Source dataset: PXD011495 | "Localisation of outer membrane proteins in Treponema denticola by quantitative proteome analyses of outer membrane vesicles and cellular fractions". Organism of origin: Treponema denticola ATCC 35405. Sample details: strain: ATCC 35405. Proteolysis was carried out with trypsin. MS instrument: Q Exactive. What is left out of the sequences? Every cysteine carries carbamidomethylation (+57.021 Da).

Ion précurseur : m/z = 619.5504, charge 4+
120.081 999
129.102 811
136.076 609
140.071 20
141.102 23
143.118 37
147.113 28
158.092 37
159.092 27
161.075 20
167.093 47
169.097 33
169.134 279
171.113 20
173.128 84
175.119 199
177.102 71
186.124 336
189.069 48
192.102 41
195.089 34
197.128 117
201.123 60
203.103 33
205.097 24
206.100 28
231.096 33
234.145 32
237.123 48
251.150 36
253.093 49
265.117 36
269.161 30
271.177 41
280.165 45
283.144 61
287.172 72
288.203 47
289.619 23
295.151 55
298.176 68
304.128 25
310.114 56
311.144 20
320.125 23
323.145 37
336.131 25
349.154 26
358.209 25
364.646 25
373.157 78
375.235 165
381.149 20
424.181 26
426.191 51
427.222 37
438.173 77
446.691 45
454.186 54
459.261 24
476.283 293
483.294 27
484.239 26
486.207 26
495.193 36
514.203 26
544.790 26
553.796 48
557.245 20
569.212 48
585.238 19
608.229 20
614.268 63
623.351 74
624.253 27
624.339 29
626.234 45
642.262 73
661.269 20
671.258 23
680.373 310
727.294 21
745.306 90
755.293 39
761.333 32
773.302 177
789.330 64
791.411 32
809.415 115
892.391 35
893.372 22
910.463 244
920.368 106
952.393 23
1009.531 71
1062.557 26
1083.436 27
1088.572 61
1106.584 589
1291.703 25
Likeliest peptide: MGAGHDGFFYTGKPVTEGFTSIR - 99%
Modified residues: none | Molecular formula: C112H163N29O33S | Monoisotopic mass: 2474.1689 Da | Precursor error: +1.5 ppm | Explained intensity: 74% | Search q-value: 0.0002 | Protein's organism: Treponema denticola | Neutral mass: 2474.172 Da
Fragment ions: 120.081 = immonium F, 136.076 = immonium Y, 1106.584 = y10, 186.124 = internal GK, 680.373 = y6, 476.283 = y4, 169.134 = internal PV-CO, 910.463 = y8, 175.119 = y1, 773.302 = b8, 375.235 = y3, 197.128 = internal PV, 809.415 = y7, 920.368 = b9, 745.306 = a8, 173.128 = internal VT-CO, 623.351 = y5, 287.172 = internal TGK, 177.102 = internal GF-CO, 1009.531 = y9, 298.176 = internal PVT, 1088.572 = y10-H2O, 201.123 = internal VT, 310.114 = internal GHD, 454.186 = b5, 426.191 = a5, 253.093 = internal HD, 237.123 = internal YT-CO, 189.069 = b2, 553.796 = y10++, 569.212 = b6, 167.093 = internal GH-CO, 288.203 = y2, 626.234 = b7, 280.165 = internal PVT-H2O, 271.177 = y2-NH3, 755.293 = b8-H2O, 427.222 = internal PVTE, 323.145 = internal GAGH, 158.092 = y1-NH3, 265.117 = internal YT, 195.089 = internal GH, 231.096 = internal TE, 203.103 = internal TE-CO, 791.411 = y7-H2O, 269.161 = internal TGK-H2O, 1083.436 = b10, 544.790 = y10-H2O++, 484.239 = internal PVTEG, 358.209 = y3-NH3, 1291.703 = y12, 459.261 = y4-NH3, 205.097 = internal GF, 320.125 = internal DGF, 161.075 = a2, 608.229 = b7-H2O, 381.149 = internal AGHD